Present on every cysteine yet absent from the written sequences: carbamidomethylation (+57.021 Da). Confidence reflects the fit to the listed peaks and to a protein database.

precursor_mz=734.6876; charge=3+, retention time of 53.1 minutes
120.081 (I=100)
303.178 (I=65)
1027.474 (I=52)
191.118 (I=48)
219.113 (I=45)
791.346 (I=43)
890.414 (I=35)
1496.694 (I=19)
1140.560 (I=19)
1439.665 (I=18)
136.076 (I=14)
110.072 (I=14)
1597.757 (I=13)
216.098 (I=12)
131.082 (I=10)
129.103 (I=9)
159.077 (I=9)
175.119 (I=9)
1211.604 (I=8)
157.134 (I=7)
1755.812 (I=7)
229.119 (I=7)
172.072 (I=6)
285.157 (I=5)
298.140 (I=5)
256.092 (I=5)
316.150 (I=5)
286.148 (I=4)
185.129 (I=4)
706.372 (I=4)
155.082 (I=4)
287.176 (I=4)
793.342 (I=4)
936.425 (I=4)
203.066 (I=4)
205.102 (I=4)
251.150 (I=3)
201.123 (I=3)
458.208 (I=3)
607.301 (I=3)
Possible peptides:
1. FALDSATGPMALHVGANMDQR | secure
Monoisotopic mass: 2201.0358 Da; Precursor error: +2.4 ppm; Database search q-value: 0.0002; Precursor neutral mass: 2201.041 Da; Stretches of unproven order: F1-A2, L3-D4, S5-A6, T7-M10, G15-D19
Peak identities: imm H = 110.072 | imm F = 120.081 | int. SA-28 = 131.082 | int. GP = 155.082 | int. AL-28 = 157.134 | int. SA = 159.077 | y1 = 175.119 | int. AL = 185.129 | a2 = 191.118 | int. LD-28 = 201.123 | int. DS = 203.066 | b2 = 219.113 | int. LD = 229.119 | int. LH = 251.150 | y2-17 = 286.148 | int. LDS-18 = 298.140 | y2 = 303.178 | int. LDS = 316.150 | y7 = 791.346 | y8 = 890.414 | y9 = 1027.474 | y10 = 1140.560 | y11 = 1211.604 | y15 = 1597.757 | y17 = 1755.812

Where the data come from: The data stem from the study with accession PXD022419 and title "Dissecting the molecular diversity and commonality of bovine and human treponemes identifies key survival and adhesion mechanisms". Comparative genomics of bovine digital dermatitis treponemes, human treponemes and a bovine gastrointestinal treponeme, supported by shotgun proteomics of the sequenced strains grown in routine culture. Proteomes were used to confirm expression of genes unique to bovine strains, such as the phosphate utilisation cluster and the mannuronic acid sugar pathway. Sample conditions: organism: Treponema pedis; material: cell pellet. Protein cleavage by trypsin. Instrument for these spectra: Q Exactive.